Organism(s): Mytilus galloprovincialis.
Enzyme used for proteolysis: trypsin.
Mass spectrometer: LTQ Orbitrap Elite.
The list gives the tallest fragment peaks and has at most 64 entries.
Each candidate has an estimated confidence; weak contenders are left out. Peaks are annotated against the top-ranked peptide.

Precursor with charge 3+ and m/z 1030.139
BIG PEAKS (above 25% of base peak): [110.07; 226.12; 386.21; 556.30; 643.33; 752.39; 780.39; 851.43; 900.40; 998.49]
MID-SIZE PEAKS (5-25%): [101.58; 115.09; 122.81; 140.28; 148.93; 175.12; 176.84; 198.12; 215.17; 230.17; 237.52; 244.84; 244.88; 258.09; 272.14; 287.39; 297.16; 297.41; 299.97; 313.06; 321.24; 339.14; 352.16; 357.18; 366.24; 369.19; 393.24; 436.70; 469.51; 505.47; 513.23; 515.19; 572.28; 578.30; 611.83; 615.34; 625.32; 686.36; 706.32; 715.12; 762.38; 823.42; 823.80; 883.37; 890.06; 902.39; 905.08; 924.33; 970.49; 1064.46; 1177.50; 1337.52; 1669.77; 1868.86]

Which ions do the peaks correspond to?
175.12 is y1 +R; 386.21 is y3 +PN; 572.28 is y5 +GE; 900.40 is y8 +PC[+57.0215]A; 1177.50 is y10 +NY; 393.24 is b1 +[+229.1629]-Y; 556.30 is b2 +Y; 643.33 is b3 +S; 780.39 is b4 +H; 851.43 is b5 +A; 998.49 is b6 +F; 272.14 is y2-NH3; 369.19 is y3-NH3; 883.37 is y8-NH3; 625.32 is b3-H2O; 762.38 is b4-H2O; 615.34 is a3; 752.39 is a4; 823.42 is a5; 198.12 is internal PQ-CO; 226.12 is internal PQ; 258.09 is internal PC[+57.0215]; 297.16 is internal PQA; 513.23 is internal PQASE; 515.19 is internal PC[+57.0215]AGE; 110.07 is immonium H; 230.17 is intact tag

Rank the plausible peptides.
{"[+229.1629]-YYSHAFPQASELQC[+57.0215]NYPC[+57.0215]AGEPNR": 0.99}

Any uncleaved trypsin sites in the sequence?
No.